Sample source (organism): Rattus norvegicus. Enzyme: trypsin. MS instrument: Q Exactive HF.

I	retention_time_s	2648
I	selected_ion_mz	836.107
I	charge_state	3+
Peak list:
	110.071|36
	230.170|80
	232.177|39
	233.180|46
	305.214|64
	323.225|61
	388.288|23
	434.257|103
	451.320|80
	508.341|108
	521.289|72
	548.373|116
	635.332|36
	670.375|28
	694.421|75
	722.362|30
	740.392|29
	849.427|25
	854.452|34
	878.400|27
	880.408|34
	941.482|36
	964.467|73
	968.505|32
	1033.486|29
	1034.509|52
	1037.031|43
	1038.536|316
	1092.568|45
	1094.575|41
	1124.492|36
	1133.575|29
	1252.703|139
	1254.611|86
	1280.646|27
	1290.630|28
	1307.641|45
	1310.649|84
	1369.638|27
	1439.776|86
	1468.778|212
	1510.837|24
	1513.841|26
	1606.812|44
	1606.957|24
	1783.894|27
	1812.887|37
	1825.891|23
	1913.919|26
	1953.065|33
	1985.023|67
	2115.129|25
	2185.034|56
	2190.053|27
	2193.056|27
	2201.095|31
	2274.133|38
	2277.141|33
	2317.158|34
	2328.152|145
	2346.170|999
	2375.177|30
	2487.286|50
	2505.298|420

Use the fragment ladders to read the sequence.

The precursor ion (m/z 836.107, charge 3+) has a neutral mass of 2505.299 Da.

y ions in order from the C-terminus, measured from water plus a proton (19.018):
y1 451.320: +432.302 = K(+304.21)
y2 508.341: +57.021 = G
y3 694.421: +186.080 = W
y4 854.452: +160.031 = C(+57.02)
y5 941.482: +87.030 = S
y6 1038.536: +97.054 = P
y8 1254.611: +216.075 = a gap that fits D + T, or E + S (order open)
y9 1369.638: +115.027 = D
Step from the last y ion to MH+: 1136.67 = a gap, left open

b fragments, read from the N-terminus, starting with one proton (1.007):
b1 434.257: +433.250 = E with the terminal +304.21
b2 521.289: +87.032 = S
b? 1252.703: +731.414 = a gap, left open
b? 1468.778: +216.075 = a gap that fits D + T, or E + S (order open)
b? 1812.887: +344.109 = a gap, left open
Remaining mass between the last b ion and MH+ - H2O: 675.41 = a gap, left open

Joining the ladders at b 521.289 and y 1369.638: 616.39 = a gap, left open

Putting the steps together: (tmtpro)-ES[616.39 Da]D[216.075 Da]PSC(cam)WGK(tmtpro). This is not a full sequence.

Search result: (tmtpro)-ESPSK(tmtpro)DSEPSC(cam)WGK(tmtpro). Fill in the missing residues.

616.39: PSK(tmtpro), 616.387 by calculation
216.075: SE, 216.075 by calculation
Whole peptide: calculated 2505.299 Da, measured 2505.299.

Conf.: 99%
Fragment annotation:
- tag ion, 305.214
- b1, 434.257
- y1, 451.320
- y2, 508.341
- b2, 521.289
- b7^2+, 670.375
- y3, 694.421
- y4, 854.452
- y5, 941.482
- y13^2+, 1037.031
- y6, 1038.536
- b6, 1252.703
- y8, 1254.611
- y9, 1369.638
- b8, 1468.778
- b11, 1812.887